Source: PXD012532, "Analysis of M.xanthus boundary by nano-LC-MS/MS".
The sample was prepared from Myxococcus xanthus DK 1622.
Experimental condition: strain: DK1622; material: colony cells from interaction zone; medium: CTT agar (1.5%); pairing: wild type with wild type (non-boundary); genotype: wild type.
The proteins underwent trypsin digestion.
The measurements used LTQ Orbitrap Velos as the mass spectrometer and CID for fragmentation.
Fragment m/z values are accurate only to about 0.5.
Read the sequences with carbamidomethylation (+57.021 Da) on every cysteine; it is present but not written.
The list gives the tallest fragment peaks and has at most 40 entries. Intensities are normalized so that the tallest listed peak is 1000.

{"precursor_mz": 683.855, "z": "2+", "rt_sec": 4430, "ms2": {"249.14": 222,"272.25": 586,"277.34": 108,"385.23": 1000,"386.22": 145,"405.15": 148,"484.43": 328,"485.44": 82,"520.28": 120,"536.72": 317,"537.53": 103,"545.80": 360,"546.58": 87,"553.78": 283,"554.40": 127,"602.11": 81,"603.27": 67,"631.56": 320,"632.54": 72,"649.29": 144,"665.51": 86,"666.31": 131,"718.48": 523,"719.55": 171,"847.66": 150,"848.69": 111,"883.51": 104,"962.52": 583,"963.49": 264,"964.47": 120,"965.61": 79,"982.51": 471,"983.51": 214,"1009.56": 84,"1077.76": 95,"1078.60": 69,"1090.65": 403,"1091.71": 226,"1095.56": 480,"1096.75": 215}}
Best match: YLQDESFVLPR
Probability correct: 0.99
Modified residues: none | Monoisotopic mass: 1365.6929 Da | Cleavages seen: 8 of 10 | Observed mass: 1365.695 Da | Order taken from the database: Y1-L2, P10-R11
Labelled peaks: y2 at 272.25, y3 at 385.23, y4 at 484.43, y5 at 631.56, y6 at 718.48, y7 at 847.66, y8 at 962.52, y9 at 1090.65, y9 2+ at 545.80, b2 at 277.34, b3 at 405.15, b4 at 520.28, b5 at 649.29, b7 at 883.51, b8 at 982.51, b9 at 1095.56, a2 at 249.14, y3 13C at 386.22, y4 13C at 485.44, y5 13C at 632.54, y6 13C at 719.55, y8 13C at 963.49, b8 13C at 983.51, y9 13C at 1091.71, b9 13C at 1096.75